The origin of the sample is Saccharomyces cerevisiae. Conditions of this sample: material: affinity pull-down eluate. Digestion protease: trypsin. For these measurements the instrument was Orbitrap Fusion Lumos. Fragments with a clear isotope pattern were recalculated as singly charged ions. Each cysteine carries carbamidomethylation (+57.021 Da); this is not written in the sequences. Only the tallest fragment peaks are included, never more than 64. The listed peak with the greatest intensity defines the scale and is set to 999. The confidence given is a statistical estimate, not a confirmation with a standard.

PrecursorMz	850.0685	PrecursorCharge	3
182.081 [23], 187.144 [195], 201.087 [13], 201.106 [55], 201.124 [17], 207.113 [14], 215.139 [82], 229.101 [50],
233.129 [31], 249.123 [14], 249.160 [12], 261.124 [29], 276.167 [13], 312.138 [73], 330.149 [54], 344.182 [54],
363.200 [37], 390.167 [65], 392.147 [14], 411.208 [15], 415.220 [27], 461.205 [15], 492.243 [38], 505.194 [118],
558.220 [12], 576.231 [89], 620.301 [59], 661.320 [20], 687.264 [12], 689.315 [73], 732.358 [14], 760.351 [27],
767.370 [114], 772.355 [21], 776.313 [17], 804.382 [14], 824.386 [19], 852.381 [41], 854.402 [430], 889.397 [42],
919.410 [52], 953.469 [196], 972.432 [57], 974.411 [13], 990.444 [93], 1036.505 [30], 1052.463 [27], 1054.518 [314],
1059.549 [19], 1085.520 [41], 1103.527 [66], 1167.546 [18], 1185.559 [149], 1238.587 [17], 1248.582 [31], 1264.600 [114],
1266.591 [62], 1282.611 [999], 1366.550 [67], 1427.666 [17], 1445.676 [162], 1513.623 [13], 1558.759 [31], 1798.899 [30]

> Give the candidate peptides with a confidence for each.
TIEAPYEDALYPMTVSFQESTR
ID confidence: high, 99%

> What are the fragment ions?
mz,ion
1282.61,y11+
854.40,y7+
1054.52,y9+
953.47,y8+
187.14,a2+
1445.68,y12+
1185.56,y10+
505.19,internal-PYED
1264.60,y11-H2O+
767.37,y6+
990.44,b9+
576.23,internal-PYEDA
215.14,b2+
312.14,internal-PMT-H2O
689.32,internal-PYEDAL
1103.53,b10+
390.17,internal-PYE
1266.59,b11+
620.30,y5+
972.43,b9-H2O+
201.11,internal-PM-CO
344.18,b3+
330.15,internal-PMT
919.41,b8+
229.10,internal-PM
1085.52,b10-H2O+
492.24,y4+
363.20,y3+
233.13,internal-PY-CO
1558.76,y13+
1248.58,b11-H2O+
1036.51,y9-H2O+
261.12,internal-PY
415.22,b4+
1167.55,y20++
201.12,internal-TV
1427.67,y12-H2O+
461.21,internal-EAPY
804.38,b7+
276.17,y2+
201.09,internal-EA

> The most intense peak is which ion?
The peak at m/z 1282.611 belongs to y11+, i.e. the last 11 residues (PMTVSFQESTR), charge 1+.